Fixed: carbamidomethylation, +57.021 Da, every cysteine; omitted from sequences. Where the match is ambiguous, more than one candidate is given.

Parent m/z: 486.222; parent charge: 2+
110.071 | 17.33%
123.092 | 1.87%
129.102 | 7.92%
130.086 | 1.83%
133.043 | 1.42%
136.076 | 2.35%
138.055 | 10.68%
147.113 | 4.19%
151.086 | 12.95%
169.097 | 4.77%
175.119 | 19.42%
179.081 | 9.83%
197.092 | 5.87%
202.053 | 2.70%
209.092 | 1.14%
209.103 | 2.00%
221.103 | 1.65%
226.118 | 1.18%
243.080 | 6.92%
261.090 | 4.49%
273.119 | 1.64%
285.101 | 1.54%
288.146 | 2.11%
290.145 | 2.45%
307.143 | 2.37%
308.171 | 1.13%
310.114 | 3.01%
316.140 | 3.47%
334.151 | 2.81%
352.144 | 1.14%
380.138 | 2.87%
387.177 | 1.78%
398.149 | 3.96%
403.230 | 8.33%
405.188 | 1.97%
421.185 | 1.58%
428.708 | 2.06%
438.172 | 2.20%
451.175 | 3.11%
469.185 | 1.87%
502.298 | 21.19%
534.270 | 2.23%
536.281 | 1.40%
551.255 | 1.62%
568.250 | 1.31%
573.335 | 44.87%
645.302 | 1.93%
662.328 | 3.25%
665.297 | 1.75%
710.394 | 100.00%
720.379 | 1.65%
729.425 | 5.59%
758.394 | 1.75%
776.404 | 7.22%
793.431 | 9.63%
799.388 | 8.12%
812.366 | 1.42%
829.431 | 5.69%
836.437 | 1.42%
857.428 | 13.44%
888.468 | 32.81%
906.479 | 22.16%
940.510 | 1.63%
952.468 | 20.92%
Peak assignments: y_1 +K at 147.113, y_2 +C at 307.143, y_3 +N at 421.185, y_4 +L at 534.270, y_5 +Q at 662.328, y_6 +H at 799.388, y_7 2+ +G at 428.708, b_3 +DGH at 310.114, b_4 +Q at 438.172, b_5 +L at 551.255, b_6 +N at 665.297, y_1-H2O at 129.102, y_1-NH3 at 130.086, y_5-NH3 at 645.302, imm(H) at 110.071, imm(C(cam)) at 133.043
ID: DGHQLNCK [very likely, 90%]
Modifications: only the fixed ones; Intensity explained: 13%; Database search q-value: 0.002; Measured neutral mass: 970.429 Da; Peptide ends: one end was not made by the enzyme; Residues whose order the peaks leave open: none

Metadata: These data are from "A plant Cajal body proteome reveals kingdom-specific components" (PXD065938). The biological material was derived from Nicotiana benthamiana. Sample details: material: leaf nuclear fractions and isolated Cajal bodies; extract: fluorescence-activated sorted nuclei and particles, crosslink reversed; method: label-free, Orbitrap Exploris 480, top20 HCD; pooled peak list. The protease here was trypsin. Peaks come from MaxQuant's processed lists, in which most multiply charged fragments are given as 1+.